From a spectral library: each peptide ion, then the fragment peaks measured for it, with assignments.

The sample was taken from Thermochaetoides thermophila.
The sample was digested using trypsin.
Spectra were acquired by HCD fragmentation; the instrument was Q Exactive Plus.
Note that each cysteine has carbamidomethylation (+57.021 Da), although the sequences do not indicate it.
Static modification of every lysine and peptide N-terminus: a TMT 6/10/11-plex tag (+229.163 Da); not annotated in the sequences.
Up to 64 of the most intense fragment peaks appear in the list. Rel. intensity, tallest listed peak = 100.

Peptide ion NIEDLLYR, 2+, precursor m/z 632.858
mz:1110.590 ab:50
mz:1107.581 ab:55
mz:1106.580 ab:19
mz:1092.566 ab:6
mz:1090.584 ab:13
mz:1089.558 ab:5
mz:1035.544 ab:16
mz:1018.515 ab:5
mz:997.568 ab:6
mz:927.533 ab:47 <b6>
mz:921.500 ab:13 <y7>
mz:814.450 ab:55 <b5>
mz:808.418 ab:11 <y6>
mz:800.498 ab:25
mz:786.997 ab:10
mz:786.503 ab:9
mz:762.760 ab:7
mz:760.409 ab:7
mz:731.964 ab:17
mz:717.965 ab:12
mz:714.070 ab:5
mz:701.365 ab:100 <b4>
mz:679.376 ab:14 <y5>
mz:675.423 ab:21
mz:674.867 ab:8
mz:671.060 ab:7
mz:670.725 ab:8
mz:665.390 ab:6
mz:665.055 ab:13
mz:664.722 ab:8
mz:647.328 ab:27
mz:643.043 ab:5
mz:637.044 ab:7
mz:624.345 ab:16 <precursor-NH3++>
mz:623.851 ab:7 <precursor-H2O++>
mz:609.364 ab:8
mz:589.294 ab:5
mz:586.341 ab:13 <b3>
mz:564.349 ab:72 <y4>
mz:534.331 ab:6
mz:533.998 ab:9
mz:524.666 ab:6
mz:513.360 ab:5
mz:488.310 ab:5
mz:487.297 ab:11
mz:457.297 ab:8 <b2>
mz:433.295 ab:10
mz:429.302 ab:5 <a2>
mz:376.275 ab:9
mz:344.212 ab:20 <b1>
mz:321.154 ab:19 <y2-NH3>
mz:316.217 ab:6 <a1>
mz:274.186 ab:6
mz:248.180 ab:21
mz:230.170 ab:31 <tag ion>
mz:227.102 ab:8
mz:206.092 ab:7
mz:175.118 ab:49 <y1>
mz:173.466 ab:21
mz:159.091 ab:6
mz:158.092 ab:9 <y1-NH3>
mz:136.075 ab:24 <immonium Y>
mz:120.080 ab:11
mz:110.071 ab:18
How sure: 0.99

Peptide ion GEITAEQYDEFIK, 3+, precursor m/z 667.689
mz:1365.635 ab:5 <b10>
mz:1236.592 ab:6 <b9>
mz:1204.563 ab:5
mz:1121.566 ab:5 <b8>
mz:1043.561 ab:13 <y6>
mz:958.503 ab:46 <b7>
mz:930.509 ab:7 <a7>
mz:880.497 ab:33 <y5>
mz:847.471 ab:6
mz:830.445 ab:55 <b6>
mz:829.444 ab:4
mz:802.450 ab:10 <a6>
mz:796.956 ab:4
mz:766.393 ab:4
mz:765.470 ab:24 <y4>
mz:747.461 ab:8 <y4-H2O>
mz:701.402 ab:67 <b5>
mz:683.391 ab:7 <b5-H2O>
mz:673.408 ab:7 <a5>
mz:660.877 ab:7
mz:658.361 ab:5
mz:636.429 ab:46 <y3>
mz:630.365 ab:50 <b4>
mz:612.354 ab:17 <b4-H2O>
mz:611.343 ab:6
mz:586.335 ab:4
mz:576.297 ab:12
mz:572.396 ab:4
mz:546.820 ab:4
mz:529.317 ab:22 <b3>
mz:523.310 ab:8
mz:519.169 ab:4
mz:512.333 ab:4
mz:501.322 ab:4 <a3>
mz:489.359 ab:73 <y2>
mz:459.311 ab:6
mz:447.312 ab:10
mz:416.232 ab:14 <b2>
mz:415.726 ab:7
mz:408.138 ab:6 <internal-YDE>
mz:407.155 ab:5 <internal-QYD>
mz:390.128 ab:4 <internal-YDE-H2O>
mz:389.144 ab:4
mz:376.275 ab:100 <y1>
mz:375.272 ab:4
mz:365.238 ab:7
mz:342.199 ab:12
mz:306.680 ab:7
mz:279.097 ab:10 <internal-YD>
mz:275.102 ab:4
mz:258.108 ab:5 <internal-EQ>
mz:248.180 ab:18
mz:247.107 ab:4
mz:245.076 ab:15 <internal-DE>
mz:240.097 ab:9 <internal-EQ-H2O>
mz:230.170 ab:19 <tag ion>
mz:201.087 ab:10 <internal-AE>
mz:183.149 ab:4
mz:175.119 ab:4
mz:173.469 ab:6
mz:136.075 ab:41 <immonium Y>
mz:120.081 ab:18 <immonium F>
mz:110.071 ab:7
mz:102.055 ab:9 <immonium E>
How sure: 0.99

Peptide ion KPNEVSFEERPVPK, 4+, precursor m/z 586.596
mz:1018.067 ab:7
mz:1017.065 ab:4
mz:1015.061 ab:6
mz:878.975 ab:53 <y13++>
mz:829.451 ab:15 <b10-NH3++>
mz:815.480 ab:4
mz:773.429 ab:11 <y11++>
mz:768.426 ab:5
mz:759.912 ab:13 <b9++>
mz:739.752 ab:5
mz:729.417 ab:100
mz:729.084 ab:34
mz:724.414 ab:10
mz:723.742 ab:8
mz:723.415 ab:4
mz:708.906 ab:21 <y10++>
mz:705.404 ab:15
mz:695.392 ab:62 <b8++>
mz:694.893 ab:5
mz:681.395 ab:6
mz:671.427 ab:5
mz:669.449 ab:32 <y4>
mz:662.705 ab:9
mz:659.372 ab:22 <y9++>
mz:645.864 ab:4
mz:630.871 ab:14 <b7++>
mz:624.352 ab:4 <b12+++>
mz:621.864 ab:4 <b7-H2O++>
mz:616.872 ab:5
mz:615.021 ab:4
mz:600.391 ab:10
mz:582.592 ab:21 <precursor-NH3++++ isotope>
mz:582.342 ab:17 <precursor-NH3++++>
mz:582.094 ab:10 <precursor-H2O++++>
mz:577.330 ab:5
mz:571.837 ab:4
mz:558.978 ab:48 <b10+++>
mz:557.337 ab:17 <b6++>
mz:549.646 ab:11
mz:513.821 ab:15 <b5++>
mz:499.822 ab:5
mz:477.799 ab:60 <y6++>
mz:477.298 ab:4
mz:473.328 ab:69 <y2>
mz:472.297 ab:6
mz:464.286 ab:25 <b4++>
mz:450.289 ab:9
mz:444.301 ab:6
mz:433.308 ab:4
mz:430.300 ab:4
mz:413.279 ab:14 <y5++>
mz:399.765 ab:5 <b3++>
mz:376.275 ab:9 <y1>
mz:351.731 ab:4
mz:341.144 ab:4 <internal-PNE>
mz:294.217 ab:37 <b1++>
mz:280.220 ab:34
mz:269.124 ab:4
mz:248.180 ab:8
mz:237.168 ab:5 <y2++>
mz:230.170 ab:38 <tag ion>
mz:173.466 ab:5
mz:169.133 ab:7
mz:110.071 ab:4
How sure: 0.99